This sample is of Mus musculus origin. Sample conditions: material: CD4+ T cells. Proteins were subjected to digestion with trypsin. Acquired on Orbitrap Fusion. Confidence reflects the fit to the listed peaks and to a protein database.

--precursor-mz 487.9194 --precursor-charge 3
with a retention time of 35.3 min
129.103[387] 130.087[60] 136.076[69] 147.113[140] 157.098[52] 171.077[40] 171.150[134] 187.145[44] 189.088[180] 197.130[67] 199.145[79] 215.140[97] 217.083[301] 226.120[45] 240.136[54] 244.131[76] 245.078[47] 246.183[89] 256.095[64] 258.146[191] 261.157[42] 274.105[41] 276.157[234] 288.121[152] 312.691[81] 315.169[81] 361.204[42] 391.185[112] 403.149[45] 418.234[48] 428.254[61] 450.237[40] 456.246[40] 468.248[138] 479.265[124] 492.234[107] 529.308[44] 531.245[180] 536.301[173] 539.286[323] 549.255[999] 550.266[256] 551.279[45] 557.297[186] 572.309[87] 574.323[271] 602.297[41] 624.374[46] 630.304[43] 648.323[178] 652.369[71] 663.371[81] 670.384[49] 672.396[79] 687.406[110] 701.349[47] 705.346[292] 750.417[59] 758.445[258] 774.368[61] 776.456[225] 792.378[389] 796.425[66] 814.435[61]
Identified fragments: 129.103 is y1-H2O; 130.087 is y1-NH3; 147.113 is y1; 157.098 is internal GV; 189.088 is internal TD-CO; 215.140 is a2; 217.083 is internal TD; 244.131 is internal KD; 245.078 is internal DE; 256.095 is internal GTD-H2O; 258.146 is y2-H2O; 274.105 is internal GTD; 276.157 is y2; 315.169 is internal KDA; 391.185 is y3; 403.149 is internal GTDE; 428.254 is internal IKDA; 468.248 is b4-H2O; 492.234 is y4; 531.245 is y5-H2O; 539.286 is b5-H2O; 549.255 is y5; 557.297 is b5; 648.323 is y6; 652.369 is b6-H2O; 670.384 is b6; 705.346 is y7; 774.368 is y8-H2O; 792.378 is y8; 796.425 is b8-H2O; 814.435 is b8
Suggested sequence: EIKDAISGVGTDEK
Confidence: 99%
PTMs: none
Elemental formula: C61H104N16O25
Calculated mass: 1460.7359 Da
Error: +0.4 ppm
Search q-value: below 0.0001
Residues the ladder does not order: E1-A5